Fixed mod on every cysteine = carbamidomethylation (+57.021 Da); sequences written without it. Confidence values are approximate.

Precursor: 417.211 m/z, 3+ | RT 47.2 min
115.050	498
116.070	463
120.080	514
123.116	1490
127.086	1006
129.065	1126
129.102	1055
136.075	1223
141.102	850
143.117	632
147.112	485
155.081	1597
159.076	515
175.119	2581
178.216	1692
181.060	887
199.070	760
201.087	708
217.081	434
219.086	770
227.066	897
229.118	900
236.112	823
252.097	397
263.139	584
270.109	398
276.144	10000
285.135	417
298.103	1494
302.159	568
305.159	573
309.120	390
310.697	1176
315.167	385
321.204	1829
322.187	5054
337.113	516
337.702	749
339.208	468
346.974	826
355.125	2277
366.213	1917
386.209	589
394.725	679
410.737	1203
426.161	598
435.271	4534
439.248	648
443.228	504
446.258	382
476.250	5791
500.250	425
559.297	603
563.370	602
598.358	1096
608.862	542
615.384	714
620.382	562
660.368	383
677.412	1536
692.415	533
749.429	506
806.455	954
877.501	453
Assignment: EDAGAEK[GG]IFR - almost certain
Mods: a diglycine remnant of ubiquitin on K7; Elemental formula: C53H84N16O19; Matched intensity: 33%; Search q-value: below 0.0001; Protein match: Protein unc-45 homolog A (UNC45A, Q9H3U1); Measured neutral mass: 1248.611 Da; Residues whose order the peaks leave open: E1-G4
Identified fragments: 120.08 is immonium F, 175.12 is y1, 217.08 is a2, 227.07 is b2-H2O, 298.10 is b3-H2O, 305.16 is y2-NH3, 322.19 is y2, 339.21 is y4++, 355.13 is b4-H2O, 394.73 is y5-H2O++, 426.16 is b5-H2O, 435.27 is y3, 439.25 is y6++, 443.23 is internal-AEK[GG], 500.25 is internal-GAEK[GG], 677.41 is y4, 806.46 is y5, 877.50 is y6

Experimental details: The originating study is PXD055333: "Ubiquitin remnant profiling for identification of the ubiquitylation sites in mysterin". Sample source (organism): Homo sapiens. The study maps ubiquitylation sites in the ubiquitin ligase mysterin by ubiquitin remnant (K-ε-GG) profiling. HEK293T cells transiently expressed FLAG-tagged wild-type mysterin or its RING finger, RZ finger, ATPase, or combined mutants, or an empty mock control, each in duplicate. Experimental condition: strain: HEK293T; material: cells; genotype: mysterin wild type overexpression; extract: K-ε-GG ubiquitin remnant peptide enrichment. Protein cleavage by trypsin. How were the spectra acquired? On Orbitrap Fusion Lumos, using HCD.